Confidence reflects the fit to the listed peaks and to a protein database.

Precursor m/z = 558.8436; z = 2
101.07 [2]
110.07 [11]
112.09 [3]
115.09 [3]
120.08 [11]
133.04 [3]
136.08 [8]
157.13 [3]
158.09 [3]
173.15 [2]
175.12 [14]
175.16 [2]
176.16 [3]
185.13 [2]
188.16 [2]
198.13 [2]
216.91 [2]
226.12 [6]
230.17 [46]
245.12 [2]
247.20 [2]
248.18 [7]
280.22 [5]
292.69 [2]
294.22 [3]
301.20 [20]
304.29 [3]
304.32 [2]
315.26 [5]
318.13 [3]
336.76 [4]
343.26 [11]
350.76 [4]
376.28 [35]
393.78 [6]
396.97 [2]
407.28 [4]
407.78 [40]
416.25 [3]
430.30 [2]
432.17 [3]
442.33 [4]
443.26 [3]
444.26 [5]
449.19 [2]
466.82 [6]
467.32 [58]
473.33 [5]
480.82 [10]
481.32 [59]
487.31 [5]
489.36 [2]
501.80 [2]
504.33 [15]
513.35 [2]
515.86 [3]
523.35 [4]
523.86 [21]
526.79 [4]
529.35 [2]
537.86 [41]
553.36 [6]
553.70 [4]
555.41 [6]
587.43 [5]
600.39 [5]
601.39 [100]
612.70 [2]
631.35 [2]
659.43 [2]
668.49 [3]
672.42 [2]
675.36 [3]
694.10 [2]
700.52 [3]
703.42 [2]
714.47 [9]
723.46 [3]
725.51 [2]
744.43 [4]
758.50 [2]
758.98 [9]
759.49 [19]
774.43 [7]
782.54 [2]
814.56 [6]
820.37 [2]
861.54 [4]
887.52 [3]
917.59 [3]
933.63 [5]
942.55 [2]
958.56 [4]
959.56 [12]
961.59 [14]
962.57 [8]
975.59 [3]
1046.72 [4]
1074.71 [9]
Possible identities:
1. (+229.16)-LVLIGGC(+57.02)R, good
PTMs: a TMT 6/10/11-plex tag on the N-terminus and carbamidomethylation on C7
Chemical formula: C46[13C]4H90N13[15N]O12S
Mass error: +3.5 ppm
Protein: GDP-Man:Man(3)GlcNAc(2)-PP-Dol alpha-1,2-mannosyltransferase (Alg11, A6IW88)
Organism: Rattus norvegicus
Order not shown by the fragments: none
Peaks accounted for: y1 +R 175.12, y4 +GGC(+57.02) 449.19, y6 +LI 675.36, y7 +V 774.43, b1 +(+229.16)-L 343.26, b2 +V 442.33, b3 +L 555.41, b4 +I 668.49, b5 +G 725.51, b6 +G 782.54, y1-NH3 158.09, y2-NH3 318.13, y4-NH3 432.17, a1 315.26, R-NH3 immonium 112.09, C(cam) immonium 133.04, whole tag 230.17

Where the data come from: This one is from Rattus norvegicus. Sample conditions: material: adenohypophysis; multiplexed conditions: negative control and GnRH (gonadorelin) treated. For digestion, trypsin was used. Setup: Q Exactive HF, HCD.